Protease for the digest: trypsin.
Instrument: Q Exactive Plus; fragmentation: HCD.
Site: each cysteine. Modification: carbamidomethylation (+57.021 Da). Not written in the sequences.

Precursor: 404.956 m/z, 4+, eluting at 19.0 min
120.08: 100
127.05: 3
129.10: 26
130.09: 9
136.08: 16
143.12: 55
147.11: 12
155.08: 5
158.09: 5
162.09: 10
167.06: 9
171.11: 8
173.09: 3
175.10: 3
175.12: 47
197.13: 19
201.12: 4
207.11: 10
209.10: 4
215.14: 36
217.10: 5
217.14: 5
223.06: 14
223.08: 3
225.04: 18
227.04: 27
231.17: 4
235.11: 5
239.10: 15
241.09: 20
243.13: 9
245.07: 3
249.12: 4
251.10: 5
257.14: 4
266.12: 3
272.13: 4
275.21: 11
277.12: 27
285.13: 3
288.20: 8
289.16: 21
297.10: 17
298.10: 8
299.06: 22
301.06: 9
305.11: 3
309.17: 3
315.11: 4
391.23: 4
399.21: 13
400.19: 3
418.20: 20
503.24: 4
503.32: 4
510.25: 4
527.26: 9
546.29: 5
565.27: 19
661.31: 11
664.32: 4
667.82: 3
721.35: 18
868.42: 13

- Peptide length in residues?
  Number of residues: 15.

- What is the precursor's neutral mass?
  1615.795 Da, i.e. (m/z − 1.00728) × 4.

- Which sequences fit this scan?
  GLLEAGAHFGHQSHR, 99%

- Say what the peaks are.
  120.08 → immonium F
143.12 → a2
158.09 → y1-17
171.11 → b2
175.12 → y1
266.12 → int. GAH
399.21 → y3
503.24 → y8^2
510.25 → y4-17
527.26 → y4
664.32 → y5
721.35 → y6
868.42 → y7

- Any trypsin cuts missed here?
  None.

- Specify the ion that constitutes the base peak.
  The peak at m/z 120.08 is immonium F: the immonium ion of phenylalanine.